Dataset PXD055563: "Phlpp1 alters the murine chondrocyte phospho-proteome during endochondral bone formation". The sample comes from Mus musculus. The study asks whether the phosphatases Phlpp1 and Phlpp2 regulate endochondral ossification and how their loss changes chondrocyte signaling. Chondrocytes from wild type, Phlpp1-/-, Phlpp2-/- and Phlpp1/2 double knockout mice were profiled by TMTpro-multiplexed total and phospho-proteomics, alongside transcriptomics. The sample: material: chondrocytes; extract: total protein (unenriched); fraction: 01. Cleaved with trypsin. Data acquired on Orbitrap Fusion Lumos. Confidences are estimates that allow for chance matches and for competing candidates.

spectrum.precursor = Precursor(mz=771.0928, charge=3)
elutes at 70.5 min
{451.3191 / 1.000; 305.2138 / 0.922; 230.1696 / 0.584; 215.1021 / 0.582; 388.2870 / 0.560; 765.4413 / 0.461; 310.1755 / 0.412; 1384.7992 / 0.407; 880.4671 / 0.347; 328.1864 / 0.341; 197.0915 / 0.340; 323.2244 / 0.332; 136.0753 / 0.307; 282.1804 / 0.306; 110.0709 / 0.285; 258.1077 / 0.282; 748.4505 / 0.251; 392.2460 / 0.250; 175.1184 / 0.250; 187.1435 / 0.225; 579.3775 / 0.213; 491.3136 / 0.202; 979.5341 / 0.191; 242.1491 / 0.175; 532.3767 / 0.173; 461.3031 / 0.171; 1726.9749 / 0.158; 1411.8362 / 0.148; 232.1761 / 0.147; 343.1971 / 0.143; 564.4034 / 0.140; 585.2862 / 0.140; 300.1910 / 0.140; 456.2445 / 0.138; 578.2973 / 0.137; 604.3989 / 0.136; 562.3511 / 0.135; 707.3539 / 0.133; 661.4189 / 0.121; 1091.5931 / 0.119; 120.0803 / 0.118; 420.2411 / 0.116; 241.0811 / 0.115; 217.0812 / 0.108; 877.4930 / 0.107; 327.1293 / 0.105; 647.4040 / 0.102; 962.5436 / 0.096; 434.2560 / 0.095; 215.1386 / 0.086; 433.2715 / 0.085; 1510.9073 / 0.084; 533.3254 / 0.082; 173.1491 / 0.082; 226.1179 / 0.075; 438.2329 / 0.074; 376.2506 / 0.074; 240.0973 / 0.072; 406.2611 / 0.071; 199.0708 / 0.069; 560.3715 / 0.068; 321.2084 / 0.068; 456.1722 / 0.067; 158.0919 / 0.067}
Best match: (+42.01)-ATLQESEVK(+304.21)VDGEQK(+304.21), probability 99%
Modifications: acetylation on the N-terminus, a TMTpro tag on K9 and a TMTpro tag on K15
Formula: C87[13C]14H169N21[15N]4O35
Share of listed intensity explained: 47%
Protein match: Lysine--tRNA ligase (Kars1, Q99MN1)
Location: 2-16
Organism: Mus musculus
Measured neutral mass: 2310.257 Da
Assignments: b2-18 (197.09), b2 (215.10), a3 (300.19), intact tag (305.21), b3-18 (310.18), b3 (328.19), TLQ internal (343.20), b4-18 (438.23), y1 (451.32), b4 (456.24), y2-17 (562.35), y2 (579.38), b5 (585.29), K(+304.21)VD internal (647.40), EVK(+304.21) internal (661.42), SEVK(+304.21) internal (748.45), y4 (765.44), y5 (880.47), y6 (979.53), y7 (1411.84), y8 (1510.91), y10 (1726.97)